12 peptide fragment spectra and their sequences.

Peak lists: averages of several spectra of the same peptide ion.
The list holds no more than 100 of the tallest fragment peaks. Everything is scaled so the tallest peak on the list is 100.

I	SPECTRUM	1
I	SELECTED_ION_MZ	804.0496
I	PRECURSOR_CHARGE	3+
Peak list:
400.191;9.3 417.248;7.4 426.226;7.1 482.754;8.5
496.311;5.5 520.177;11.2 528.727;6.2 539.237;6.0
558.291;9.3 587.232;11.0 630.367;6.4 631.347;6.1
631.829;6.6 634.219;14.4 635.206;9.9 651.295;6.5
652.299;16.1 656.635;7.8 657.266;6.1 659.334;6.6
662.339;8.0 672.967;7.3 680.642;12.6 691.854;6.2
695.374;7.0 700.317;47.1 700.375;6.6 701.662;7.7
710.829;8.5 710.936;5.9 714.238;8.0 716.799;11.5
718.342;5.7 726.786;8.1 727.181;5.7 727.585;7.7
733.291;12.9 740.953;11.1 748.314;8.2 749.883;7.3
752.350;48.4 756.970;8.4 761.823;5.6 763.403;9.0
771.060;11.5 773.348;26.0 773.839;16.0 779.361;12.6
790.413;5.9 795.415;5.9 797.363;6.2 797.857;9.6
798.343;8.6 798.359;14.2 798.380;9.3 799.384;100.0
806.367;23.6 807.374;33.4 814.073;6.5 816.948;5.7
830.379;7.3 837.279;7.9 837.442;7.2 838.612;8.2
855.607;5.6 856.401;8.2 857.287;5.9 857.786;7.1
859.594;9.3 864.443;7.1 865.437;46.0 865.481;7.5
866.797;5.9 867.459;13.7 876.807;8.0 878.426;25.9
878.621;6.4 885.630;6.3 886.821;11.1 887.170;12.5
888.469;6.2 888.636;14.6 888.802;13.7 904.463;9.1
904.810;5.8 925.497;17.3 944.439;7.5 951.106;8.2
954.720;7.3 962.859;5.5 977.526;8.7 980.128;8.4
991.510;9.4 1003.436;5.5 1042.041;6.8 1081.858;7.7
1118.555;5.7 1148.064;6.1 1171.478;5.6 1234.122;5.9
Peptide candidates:
1. RDDEAIVPC[+57.0215]DFNLITDVDFR	confident, 99%
Peak labels:
400.191: b7++
520.177: int(PC[+57.0215]DF)
528.727: b9++
587.232: b5
634.219: int(PC[+57.0215]DFN)
651.295: y5
700.317: b6
716.799: b12++
752.350: y6
773.348: b13++
773.839: b13++ isotope
797.363: y13-H2O++
797.857: y13-NH3++
798.359: y13-NH3++ isotope
798.380: precursor-NH3+++
799.384: b7
806.367: y13++
865.437: y7
878.426: b8-H2O
1003.436: y17-H2O++
1171.478: b10

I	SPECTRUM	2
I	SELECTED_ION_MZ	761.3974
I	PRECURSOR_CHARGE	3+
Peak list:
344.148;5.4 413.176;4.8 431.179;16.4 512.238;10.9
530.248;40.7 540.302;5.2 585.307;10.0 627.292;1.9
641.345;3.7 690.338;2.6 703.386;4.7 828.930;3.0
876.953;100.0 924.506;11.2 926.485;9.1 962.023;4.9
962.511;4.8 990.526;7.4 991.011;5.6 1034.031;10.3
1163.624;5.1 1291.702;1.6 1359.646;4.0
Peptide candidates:
1. SGASGAVPSYNKPAAPSVTPPAGAK	confident, 99%
Peak labels:
413.176: b6-H2O
431.179: b6
512.238: b7-H2O
530.248: b7
540.302: y6
627.292: b8
641.345: y7
703.386: y15++
876.953: y18++
924.506: y10
926.485: y19++
962.023: y20++
962.511: y20++ isotope
990.526: y21++
991.011: y21++ isotope
1034.031: y22++
1163.624: y13
1291.702: y14

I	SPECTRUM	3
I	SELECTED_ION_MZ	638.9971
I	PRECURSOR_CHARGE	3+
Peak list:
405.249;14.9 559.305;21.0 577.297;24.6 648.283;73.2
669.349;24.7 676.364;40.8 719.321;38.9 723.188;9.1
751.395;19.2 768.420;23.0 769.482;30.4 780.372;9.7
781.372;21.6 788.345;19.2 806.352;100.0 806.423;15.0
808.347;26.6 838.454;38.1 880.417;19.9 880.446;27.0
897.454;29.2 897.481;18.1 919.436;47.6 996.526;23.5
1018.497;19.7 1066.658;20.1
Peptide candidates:
1. QLGLEQVEVLSASDEAAR	fairly confident, 90%
Peak labels:
648.283: y6
669.349: b6
719.321: y7
751.395: b7-NH3
768.420: b7
788.345: y8-H2O
806.352: y8
880.446: b8-NH3
897.454: b8
919.436: y9
996.526: b9
1018.497: y10

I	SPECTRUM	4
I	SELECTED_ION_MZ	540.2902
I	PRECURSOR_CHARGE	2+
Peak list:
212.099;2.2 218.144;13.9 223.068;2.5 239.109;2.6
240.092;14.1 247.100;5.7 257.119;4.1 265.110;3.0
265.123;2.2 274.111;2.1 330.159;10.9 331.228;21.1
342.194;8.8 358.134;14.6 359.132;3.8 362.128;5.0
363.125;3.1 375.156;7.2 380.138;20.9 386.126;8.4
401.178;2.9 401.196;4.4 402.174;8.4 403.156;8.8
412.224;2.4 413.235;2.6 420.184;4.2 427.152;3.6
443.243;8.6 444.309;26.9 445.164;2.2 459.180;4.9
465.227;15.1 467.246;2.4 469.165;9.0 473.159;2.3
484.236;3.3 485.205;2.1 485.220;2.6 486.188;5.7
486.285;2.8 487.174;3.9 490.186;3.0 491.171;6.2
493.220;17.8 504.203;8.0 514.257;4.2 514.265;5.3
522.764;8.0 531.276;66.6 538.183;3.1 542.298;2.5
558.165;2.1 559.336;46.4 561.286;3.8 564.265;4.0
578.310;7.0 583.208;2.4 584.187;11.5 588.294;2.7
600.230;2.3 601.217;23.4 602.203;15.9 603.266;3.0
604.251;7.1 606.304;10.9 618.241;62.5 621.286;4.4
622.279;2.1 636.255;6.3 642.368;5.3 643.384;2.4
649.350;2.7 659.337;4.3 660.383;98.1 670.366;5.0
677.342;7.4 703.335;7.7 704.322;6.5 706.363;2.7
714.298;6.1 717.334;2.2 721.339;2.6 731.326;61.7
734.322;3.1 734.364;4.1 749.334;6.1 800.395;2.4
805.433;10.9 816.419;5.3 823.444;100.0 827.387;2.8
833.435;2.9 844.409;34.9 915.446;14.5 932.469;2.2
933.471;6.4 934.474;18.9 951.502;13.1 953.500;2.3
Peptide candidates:
1. QQYTDLLAK	confident, 99%
Peak labels:
218.144: y2
239.109: b2-H2O
240.092: b2-NH3
247.100: int(YT-H2O)
257.119: b2
265.110: int(YT)
330.159: int(TDL)
331.228: y3
342.194: int(DLL)
362.128: int(YTD-H2O)
380.138: int(YTD)
402.174: b3-H2O
403.156: b3-NH3
412.224: y7++
413.235: int(DLLA)
420.184: b3
443.243: int(TDLL)
444.309: y4
467.246: y8-H2O++
493.220: int(YTDL)
504.203: b4-NH3
531.276: precursor-H2O++
542.298: y5-NH3
559.336: y5
618.241: b5-H2O
636.255: b5
642.368: y6-H2O
660.383: y6
721.339: a6
731.326: b6-H2O
749.334: b6
805.433: y7-H2O
823.444: y7
844.409: b7-H2O
915.446: b8-H2O
933.471: b8
934.474: y8-NH3
951.502: y8

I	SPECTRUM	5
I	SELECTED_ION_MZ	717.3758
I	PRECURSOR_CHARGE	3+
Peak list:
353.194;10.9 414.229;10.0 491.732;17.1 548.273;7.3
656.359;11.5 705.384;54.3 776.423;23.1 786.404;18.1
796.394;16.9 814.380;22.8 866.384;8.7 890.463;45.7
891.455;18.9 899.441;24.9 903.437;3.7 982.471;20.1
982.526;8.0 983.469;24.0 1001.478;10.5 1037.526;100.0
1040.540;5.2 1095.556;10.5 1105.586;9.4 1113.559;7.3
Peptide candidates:
1. SVVQEIENTIFNAPNSLFK	fairly confident, 90%
Peak labels:
353.194: y6++
414.229: b4
656.359: b6
705.384: y6
776.423: y7
890.463: y8
891.455: y8 isotope
899.441: b8
982.471: b9-H2O
983.469: b9-NH3
1037.526: y9
1095.556: b10-H2O
1113.559: b10

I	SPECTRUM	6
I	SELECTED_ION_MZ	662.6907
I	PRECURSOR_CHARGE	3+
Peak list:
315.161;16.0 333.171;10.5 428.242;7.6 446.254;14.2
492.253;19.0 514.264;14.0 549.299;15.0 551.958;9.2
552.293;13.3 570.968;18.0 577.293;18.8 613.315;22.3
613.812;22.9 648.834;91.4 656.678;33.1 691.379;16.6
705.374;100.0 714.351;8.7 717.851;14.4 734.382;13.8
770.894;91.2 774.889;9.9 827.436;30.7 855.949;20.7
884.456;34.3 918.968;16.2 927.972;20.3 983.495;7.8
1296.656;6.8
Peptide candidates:
1. RKPLTEEEIEAIMLGGSI	confident, 99%
Peak labels:
315.161: y4-H2O
333.171: y4
428.242: y5-H2O
446.254: y5
492.253: b8++
577.293: y6
613.315: b10++
613.812: b10++ isotope
648.834: b11++
656.678: precursor-H2O+++
705.374: b12++
770.894: b13++
827.436: b14++
855.949: b15++
884.456: b16++
918.968: b17-H2O++
927.972: b17++
983.495: b8
1296.656: b11

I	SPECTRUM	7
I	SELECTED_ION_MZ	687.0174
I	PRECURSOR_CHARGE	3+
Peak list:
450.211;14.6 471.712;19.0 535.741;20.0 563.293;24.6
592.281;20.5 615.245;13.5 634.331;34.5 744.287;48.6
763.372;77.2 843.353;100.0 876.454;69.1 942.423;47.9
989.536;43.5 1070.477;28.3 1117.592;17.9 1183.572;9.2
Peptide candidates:
1. RPDMDEVVQLLEALDTSK	confident, 99%
Peak labels:
450.211: y4
471.712: b8++
535.741: b9++
563.293: y5
592.281: b10++
615.245: b5
634.331: y6
744.287: b6
763.372: y7
843.353: b7
876.454: y8
942.423: b8
989.536: y9
1070.477: b9
1117.592: y10
1183.572: b10

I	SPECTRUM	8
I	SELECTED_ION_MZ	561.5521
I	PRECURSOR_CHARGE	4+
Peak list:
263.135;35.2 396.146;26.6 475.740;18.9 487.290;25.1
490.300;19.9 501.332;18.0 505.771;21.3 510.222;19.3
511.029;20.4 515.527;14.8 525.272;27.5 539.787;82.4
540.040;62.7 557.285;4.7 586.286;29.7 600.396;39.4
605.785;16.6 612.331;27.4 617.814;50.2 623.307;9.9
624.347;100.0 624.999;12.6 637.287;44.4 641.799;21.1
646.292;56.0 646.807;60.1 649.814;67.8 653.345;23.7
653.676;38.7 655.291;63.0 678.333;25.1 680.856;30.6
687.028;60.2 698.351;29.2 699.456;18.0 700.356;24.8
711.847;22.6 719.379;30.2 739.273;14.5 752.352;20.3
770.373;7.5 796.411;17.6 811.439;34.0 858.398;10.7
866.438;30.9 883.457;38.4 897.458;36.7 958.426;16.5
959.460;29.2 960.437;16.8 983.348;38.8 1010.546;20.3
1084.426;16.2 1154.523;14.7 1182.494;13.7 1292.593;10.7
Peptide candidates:
1. SPTSHLFLHNVLC[+57.0215]IHQALR	confident, 99%
Peak labels:
487.290: y4
505.771: y8++
510.222: b5
515.527: y17++++
539.787: y18++++
540.040: y18++++ isotope
557.285: precursor-NH3++++
612.331: y10++
623.307: b6
624.347: y5
653.345: y16+++
653.676: y16+++ isotope
680.856: y11++
687.028: y17+++
719.379: y18+++
770.373: b7
883.457: b8
897.458: y7
1010.546: y8

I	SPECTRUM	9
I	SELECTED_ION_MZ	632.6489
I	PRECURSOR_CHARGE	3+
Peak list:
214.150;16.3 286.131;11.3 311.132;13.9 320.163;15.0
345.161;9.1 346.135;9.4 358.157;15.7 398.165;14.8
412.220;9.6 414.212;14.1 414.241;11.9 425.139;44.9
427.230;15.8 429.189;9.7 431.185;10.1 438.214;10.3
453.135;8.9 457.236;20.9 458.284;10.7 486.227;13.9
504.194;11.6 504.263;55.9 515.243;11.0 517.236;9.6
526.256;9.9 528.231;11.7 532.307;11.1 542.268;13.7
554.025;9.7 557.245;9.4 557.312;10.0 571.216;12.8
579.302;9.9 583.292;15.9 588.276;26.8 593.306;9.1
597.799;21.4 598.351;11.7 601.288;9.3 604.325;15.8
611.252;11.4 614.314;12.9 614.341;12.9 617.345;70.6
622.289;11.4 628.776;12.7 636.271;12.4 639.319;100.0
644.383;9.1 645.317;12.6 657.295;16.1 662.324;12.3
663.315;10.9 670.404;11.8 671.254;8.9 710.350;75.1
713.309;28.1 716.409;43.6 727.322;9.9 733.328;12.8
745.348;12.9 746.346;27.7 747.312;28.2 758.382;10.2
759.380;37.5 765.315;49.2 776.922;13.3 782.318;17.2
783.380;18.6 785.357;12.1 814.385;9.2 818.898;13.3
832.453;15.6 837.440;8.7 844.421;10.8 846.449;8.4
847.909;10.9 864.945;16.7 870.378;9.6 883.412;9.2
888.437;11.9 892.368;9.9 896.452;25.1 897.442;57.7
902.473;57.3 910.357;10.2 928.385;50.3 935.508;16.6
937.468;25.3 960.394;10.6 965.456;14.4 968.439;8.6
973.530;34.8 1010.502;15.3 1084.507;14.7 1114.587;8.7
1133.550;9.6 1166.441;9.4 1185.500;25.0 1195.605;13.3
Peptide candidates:
1. SGQLMDIVDNIAPGFYR	confident, 99%
Peak labels:
320.163: y5++
412.220: y7++
517.236: b5
542.268: y4
622.289: y5-NH3
639.319: y5
710.350: y6
727.322: b7-H2O
745.348: b7
844.421: b8
896.452: y16-NH3++
937.468: y8
1133.550: y10-H2O

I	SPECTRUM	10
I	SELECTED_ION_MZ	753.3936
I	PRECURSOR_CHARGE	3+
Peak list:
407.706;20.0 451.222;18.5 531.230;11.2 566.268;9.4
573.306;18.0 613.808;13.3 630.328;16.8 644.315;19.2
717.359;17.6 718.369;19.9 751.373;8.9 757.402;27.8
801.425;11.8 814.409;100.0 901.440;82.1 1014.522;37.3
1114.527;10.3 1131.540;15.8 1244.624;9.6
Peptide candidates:
1. STDGGLLISEGTIISPSGPGFPR	fairly confident, 90%
Peak labels:
407.706: y8++
451.222: y9++
531.230: b6
573.306: y5
630.328: y6
644.315: b7
717.359: y7
751.373: y15++
757.402: b8
814.409: y8
901.440: y9
1014.522: y10
1131.540: b12
1244.624: b13

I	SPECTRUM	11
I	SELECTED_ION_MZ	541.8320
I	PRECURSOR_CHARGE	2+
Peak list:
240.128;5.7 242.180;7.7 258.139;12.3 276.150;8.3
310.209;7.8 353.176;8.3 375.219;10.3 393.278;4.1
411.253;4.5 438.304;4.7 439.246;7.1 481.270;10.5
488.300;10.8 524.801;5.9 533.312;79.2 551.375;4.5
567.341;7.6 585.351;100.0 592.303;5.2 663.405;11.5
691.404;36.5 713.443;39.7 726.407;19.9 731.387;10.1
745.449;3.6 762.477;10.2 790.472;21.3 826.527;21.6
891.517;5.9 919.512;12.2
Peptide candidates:
1. QQLKPLVEK	confident, 99%
Peak labels:
242.180: int(LK)
258.139: y2-H2O
276.150: y2
310.209: int(PLV)
353.176: b3-NH3
375.219: y3
438.304: int(KPLV)
439.246: int(PLVE)
481.270: b4-NH3
488.300: y4
533.312: precursor-NH3++
567.341: y5-H2O
585.351: y5
691.404: b6-NH3
713.443: y6
790.472: b7-NH3
826.527: y7
919.512: b8-NH3

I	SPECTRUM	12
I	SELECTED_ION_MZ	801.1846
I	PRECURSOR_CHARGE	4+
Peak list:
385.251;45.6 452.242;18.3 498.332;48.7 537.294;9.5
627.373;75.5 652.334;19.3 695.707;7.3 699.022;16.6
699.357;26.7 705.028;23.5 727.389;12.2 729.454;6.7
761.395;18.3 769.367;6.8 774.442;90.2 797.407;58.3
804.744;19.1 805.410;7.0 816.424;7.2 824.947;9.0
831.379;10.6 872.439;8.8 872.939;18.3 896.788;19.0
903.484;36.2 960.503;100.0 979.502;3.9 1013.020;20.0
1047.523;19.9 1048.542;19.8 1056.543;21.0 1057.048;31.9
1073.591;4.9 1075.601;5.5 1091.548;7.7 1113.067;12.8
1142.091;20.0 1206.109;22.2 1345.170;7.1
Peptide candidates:
1. QLNINIHPENLHLHSPLASLGEFELPLR	fairly confident, 90%
Peak labels:
385.251: y3
452.242: y7++
498.332: y4
537.294: y9++
627.373: y5
774.442: y6
816.424: b7-NH3
872.439: b15-NH3++
872.939: b15-NH3++ isotope
903.484: y7
960.503: y8
1013.020: b18-NH3++
1056.543: y9-NH3
1073.591: y9
1113.067: b20-NH3++
1206.109: b22-NH3++

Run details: The sample derives from Zea mays. Fragmentation method: CID.